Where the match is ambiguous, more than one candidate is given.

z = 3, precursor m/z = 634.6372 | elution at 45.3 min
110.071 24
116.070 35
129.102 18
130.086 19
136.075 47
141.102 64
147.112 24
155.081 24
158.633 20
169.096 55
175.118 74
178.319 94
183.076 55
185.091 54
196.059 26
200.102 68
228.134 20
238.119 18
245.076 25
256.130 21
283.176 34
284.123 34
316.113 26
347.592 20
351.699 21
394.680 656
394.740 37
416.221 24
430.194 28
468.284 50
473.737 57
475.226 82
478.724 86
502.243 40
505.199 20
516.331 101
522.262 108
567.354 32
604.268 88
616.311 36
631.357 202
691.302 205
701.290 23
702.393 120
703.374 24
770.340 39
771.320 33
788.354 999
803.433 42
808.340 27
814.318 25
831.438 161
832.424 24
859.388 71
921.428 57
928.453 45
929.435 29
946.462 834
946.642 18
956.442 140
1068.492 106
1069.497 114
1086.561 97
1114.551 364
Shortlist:
#1 RFLVDAEDPAPSEANDR	99%
Mods: none
Chemical formula: C80H124N24O30
Theoretical neutral mass: 1900.8915 Da
Mass error: -0.9 ppm
Share of listed intensity explained: 80%
Backbone bonds with an ion: 11 of 16
Observed mass: 1900.890 Da
Peak assignments:
110.071 24 unknown
116.070 35 unknown
129.102 18 unknown
130.086 19 unknown
136.075 47 unknown
141.102 64 internal-PA-CO
147.112 24 unknown
155.081 24 unknown
158.633 20 unknown
169.096 55 internal-PA
175.118 74 y1
178.319 94 unknown
183.076 55 unknown
185.091 54 internal-PS
196.059 26 unknown
200.102 68 unknown
228.134 20 unknown
238.119 18 y4++
245.076 25 internal-ED
256.130 21 internal-APS
283.176 34 unknown
284.123 34 internal-DPA
316.113 26 internal-DAE
347.592 20 unknown
351.699 21 b6++
394.680 656 y7++
394.740 37 unknown
416.221 24 b7++
430.194 28 y8++
468.284 50 unknown
473.737 57 b8++
475.226 82 y4
478.724 86 y9++
502.243 40 unknown
505.199 20 unknown
516.331 101 b4
522.262 108 b9++
567.354 32 unknown
604.268 88 y5
616.311 36 unknown
631.357 202 b5
691.302 205 y6
701.290 23 unknown
702.393 120 b6
703.374 24 unknown
770.340 39 y7-H2O
771.320 33 y7-NH3
788.354 999 y7
803.433 42 unknown
808.340 27 unknown
814.318 25 unknown
831.438 161 b7
832.424 24 unknown
859.388 71 y8
921.428 57 unknown
928.453 45 b8-H2O
929.435 29 b8-NH3
946.462 834 b8
946.642 18 unknown
956.442 140 y9
1068.492 106 unknown
1069.497 114 unknown
1086.561 97 a10
1114.551 364 b10

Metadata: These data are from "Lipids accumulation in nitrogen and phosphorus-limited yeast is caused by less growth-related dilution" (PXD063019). The study's record names Yarrowia lipolytica and Rhodotorula toruloides. Conditions of this sample: strain: IFO0880; material: cells; method: label-free data-dependent acquisition, Orbitrap Fusion Lumos. enzyme=trypsin. MS2 fragmentation method: HCD.